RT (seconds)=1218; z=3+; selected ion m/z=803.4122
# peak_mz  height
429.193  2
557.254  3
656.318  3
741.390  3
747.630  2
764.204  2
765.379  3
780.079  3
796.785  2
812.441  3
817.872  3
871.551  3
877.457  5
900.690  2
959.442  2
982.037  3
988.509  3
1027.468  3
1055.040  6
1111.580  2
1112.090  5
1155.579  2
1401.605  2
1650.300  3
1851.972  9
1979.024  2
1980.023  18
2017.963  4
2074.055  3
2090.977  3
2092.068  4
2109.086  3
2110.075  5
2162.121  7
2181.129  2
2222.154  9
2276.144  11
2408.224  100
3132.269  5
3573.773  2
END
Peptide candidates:
1. ADLEQVEVLQKKFDDFQKDL (almost certain)
PTMs: none
Formula: C108H170N26O36
Error: -5.1 ppm
Bond coverage: 10 of 19
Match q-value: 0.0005
Observed mass: 2407.215 Da
Assignments: precursor = 2408.224, y(16) = 1980.023, y(15) = 1851.972, y(18) = 2222.154, b(18) = 2162.121, y(17)++ = 1055.040, y(17) isotope = 2110.075, y(17)-NH3 = 2092.068, y(17) = 2109.086, y(18)+++ = 741.390, y(8) = 1027.468, b(5) = 557.254, y(6) = 765.379, y(13)++ = 812.441, b(6) = 656.318, b(4) = 429.193, y(9) = 1155.579, y(18)++ = 1111.580

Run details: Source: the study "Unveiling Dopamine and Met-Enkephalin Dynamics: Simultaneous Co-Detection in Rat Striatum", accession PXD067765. The sample analysed here came from Rattus norvegicus. The sample: material: striatal slice releasate; extract: C18 microbead capture. Proteolytic digestion was not part of the sample preparation. The mass spectrometer used for acquisition was timsTOF Pro 2.